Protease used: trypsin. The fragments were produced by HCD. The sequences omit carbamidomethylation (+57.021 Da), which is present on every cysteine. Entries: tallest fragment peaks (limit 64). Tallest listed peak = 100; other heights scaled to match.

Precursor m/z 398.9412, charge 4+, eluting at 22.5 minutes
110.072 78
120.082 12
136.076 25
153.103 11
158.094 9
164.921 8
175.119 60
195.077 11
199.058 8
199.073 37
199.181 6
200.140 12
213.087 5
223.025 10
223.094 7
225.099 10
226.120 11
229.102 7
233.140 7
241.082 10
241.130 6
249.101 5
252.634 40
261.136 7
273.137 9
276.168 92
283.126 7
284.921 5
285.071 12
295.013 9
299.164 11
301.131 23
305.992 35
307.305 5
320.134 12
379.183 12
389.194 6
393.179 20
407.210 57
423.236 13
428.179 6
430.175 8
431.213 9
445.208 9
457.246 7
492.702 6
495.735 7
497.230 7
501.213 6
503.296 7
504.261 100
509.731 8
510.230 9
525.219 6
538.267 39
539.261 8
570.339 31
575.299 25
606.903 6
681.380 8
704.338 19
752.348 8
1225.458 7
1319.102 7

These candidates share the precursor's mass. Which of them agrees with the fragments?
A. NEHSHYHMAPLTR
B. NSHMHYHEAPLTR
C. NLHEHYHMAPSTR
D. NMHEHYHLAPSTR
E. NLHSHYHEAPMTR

Select E (NLHSHYHEAPMTR). Matched ions (b and y): 2 for A, 2 for B, 2 for C, 2 for D and 10 for E.

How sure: 99%
Labelled peaks: y4 504.26 | y2 276.17 | immonium H 110.07 | y1 175.12 | y3 407.21 | y4++ 252.63 | y5 575.30 | immonium Y 136.08 | int. HY 301.13 | y6 704.34 | a2 200.14 | int. HS 225.10 | b7++ 445.21 | int. HY-CO 273.14 | b8++ M+1 510.23 | y1-NH3 158.09 | int. YHE 430.18 | b8++ 509.73 | b6 752.35 | int. PM 229.10 | int. HSHY 525.22 | b8-NH3++ 501.21 | y3-H2O 389.19